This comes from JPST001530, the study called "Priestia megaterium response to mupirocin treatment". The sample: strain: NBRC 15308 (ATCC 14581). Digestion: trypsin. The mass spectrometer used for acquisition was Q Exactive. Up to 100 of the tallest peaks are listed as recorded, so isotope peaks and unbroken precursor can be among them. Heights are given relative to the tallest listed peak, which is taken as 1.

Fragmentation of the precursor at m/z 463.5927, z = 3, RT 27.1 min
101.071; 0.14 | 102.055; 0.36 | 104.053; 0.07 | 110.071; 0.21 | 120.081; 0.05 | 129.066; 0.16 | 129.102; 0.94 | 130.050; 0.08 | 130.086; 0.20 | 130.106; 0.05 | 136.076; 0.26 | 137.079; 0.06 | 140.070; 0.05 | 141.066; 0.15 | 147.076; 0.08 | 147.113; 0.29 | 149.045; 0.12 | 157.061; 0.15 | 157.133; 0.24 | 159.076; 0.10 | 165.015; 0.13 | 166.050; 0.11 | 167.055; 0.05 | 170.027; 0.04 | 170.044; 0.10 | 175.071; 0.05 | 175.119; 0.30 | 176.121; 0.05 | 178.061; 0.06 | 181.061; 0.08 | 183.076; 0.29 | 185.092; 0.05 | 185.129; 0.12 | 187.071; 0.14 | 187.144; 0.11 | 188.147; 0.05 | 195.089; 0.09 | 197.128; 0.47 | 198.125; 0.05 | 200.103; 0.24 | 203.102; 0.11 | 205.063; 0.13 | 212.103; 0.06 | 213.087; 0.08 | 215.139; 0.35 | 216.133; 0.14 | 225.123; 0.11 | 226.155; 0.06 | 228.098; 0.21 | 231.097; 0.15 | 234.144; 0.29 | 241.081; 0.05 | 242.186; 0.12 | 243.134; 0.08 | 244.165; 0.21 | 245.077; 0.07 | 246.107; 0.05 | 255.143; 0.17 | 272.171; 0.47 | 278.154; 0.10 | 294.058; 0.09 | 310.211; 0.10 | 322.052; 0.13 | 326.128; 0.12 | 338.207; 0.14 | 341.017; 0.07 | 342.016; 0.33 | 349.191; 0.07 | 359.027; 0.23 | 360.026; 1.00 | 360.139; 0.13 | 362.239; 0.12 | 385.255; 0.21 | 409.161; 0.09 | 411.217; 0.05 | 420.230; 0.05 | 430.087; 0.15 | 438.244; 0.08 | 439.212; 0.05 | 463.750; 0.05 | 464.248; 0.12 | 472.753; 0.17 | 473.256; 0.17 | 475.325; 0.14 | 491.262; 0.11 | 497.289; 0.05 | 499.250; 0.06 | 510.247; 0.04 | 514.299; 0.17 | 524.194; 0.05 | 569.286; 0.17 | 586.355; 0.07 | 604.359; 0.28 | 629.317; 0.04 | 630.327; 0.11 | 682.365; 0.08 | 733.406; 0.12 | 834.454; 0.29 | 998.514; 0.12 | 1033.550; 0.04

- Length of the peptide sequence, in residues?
  Length: 12 residues.

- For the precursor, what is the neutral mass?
  Computed: 1387.756 Da. Method: (m/z − 1.00728) × 3.

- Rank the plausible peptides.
  ELIAQTEELKSK (0.99)

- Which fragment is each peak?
  y1 147.11, y2 234.14, y3 362.24, y4 475.33, y6 733.41, y7 834.45, y9 1033.55, b2 243.13, y1-H2O 129.10, y1-NH3 130.09, y2-H2O 216.13, y5-H2O 586.36, y8-H2O++ 472.75, b2-H2O 225.12, b3-H2O 338.21, a1 102.06, a2 215.14, internal TEE 360.14, imm Q 101.07, y1-H2O M+1 130.11, y8-H2O++ M+1 473.26